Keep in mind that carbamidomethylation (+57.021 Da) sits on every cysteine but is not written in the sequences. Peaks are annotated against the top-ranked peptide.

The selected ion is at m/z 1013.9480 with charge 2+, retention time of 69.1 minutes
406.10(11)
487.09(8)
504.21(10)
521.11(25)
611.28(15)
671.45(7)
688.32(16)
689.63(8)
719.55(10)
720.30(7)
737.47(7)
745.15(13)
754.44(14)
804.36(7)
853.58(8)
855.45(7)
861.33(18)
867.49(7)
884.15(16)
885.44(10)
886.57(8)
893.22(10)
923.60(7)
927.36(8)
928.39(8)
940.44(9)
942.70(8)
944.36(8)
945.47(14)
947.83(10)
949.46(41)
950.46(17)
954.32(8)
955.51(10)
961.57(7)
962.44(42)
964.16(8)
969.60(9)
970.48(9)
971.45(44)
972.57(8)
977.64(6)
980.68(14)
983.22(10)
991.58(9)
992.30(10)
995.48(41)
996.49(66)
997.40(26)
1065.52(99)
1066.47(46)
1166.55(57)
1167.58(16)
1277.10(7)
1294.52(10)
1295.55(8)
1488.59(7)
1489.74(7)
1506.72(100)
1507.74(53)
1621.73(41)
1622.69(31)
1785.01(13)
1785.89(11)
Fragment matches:
611.28 y(5)
853.58 y(7)
1065.52 y(9)
1166.55 y(10)
1294.52 y(11)
1506.72 y(13)
1621.73 y(14)
893.22 y(15)^2
406.10 b(3)
521.11 b(4)
861.33 b(7)
962.44 b(8)
1488.59 y(13)-H2O
1489.74 y(13)-NH3
884.15 y(15)-H2O^2
504.21 b(4)-NH3
944.36 b(8)-H2O
1066.47 y(9) isotope
1167.58 y(10) isotope
1295.55 y(11) isotope
1507.74 y(13) isotope
1622.69 y(14) isotope
Interpretation: NQYDPDQTPDEIYEATK (prob. 99%)
Theoretical neutral mass: 2025.8803 Da | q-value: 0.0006 | Order taken from the database: N1-Q2, P5-D6, P9-D10, E11-I12, Y13-K17

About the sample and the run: The biological source of the sample is Thermaerobacillus caldiproteolyticus. Secreted proteases of a thermophilic deep-sea hydrothermal vent bacterium were surveyed to understand its role in organic nitrogen degradation. The strain was grown in casein medium and the culture supernatant proteome was analysed in a single run. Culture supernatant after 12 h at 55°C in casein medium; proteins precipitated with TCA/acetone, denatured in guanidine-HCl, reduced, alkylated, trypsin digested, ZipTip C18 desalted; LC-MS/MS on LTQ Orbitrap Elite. Recorded for this sample: strain: 1A02591; material: culture supernatant (secretome); medium: casein medium (0.3% casein, 0.2% yeast extract, artificial seawater, pH 7.5); time: 12 h growth at 55°C; extract: TCA/acetone precipitated proteins, trypsin digest; genome: JAEILW000000000. The proteins had been digested by trypsin. These are CID spectra acquired on LTQ Orbitrap Elite. Fragment m/z values are accurate only to about 0.5.